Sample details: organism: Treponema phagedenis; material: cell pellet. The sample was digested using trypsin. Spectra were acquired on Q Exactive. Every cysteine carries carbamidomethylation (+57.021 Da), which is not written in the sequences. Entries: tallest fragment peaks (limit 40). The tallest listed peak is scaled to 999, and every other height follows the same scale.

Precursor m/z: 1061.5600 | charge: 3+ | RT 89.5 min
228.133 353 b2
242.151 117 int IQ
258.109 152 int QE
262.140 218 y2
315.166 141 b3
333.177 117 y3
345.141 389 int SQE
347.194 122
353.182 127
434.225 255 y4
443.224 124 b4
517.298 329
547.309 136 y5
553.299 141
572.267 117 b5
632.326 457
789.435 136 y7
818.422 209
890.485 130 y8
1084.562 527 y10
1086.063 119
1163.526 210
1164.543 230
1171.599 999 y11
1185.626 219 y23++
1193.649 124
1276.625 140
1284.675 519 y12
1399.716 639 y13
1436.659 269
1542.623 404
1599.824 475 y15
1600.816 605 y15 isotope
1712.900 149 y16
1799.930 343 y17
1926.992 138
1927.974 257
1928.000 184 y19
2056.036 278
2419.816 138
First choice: LNSQEIQSLLEGASLSLDISGHTLELTADK (prob. 90%)
Modified residues: none | Formula: C136H228N36O51 | Monoisotopic mass: 3181.6354 Da | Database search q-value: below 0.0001 | Protein match: Isoleucine--tRNA ligase (ileS, A0AAE6ITW3)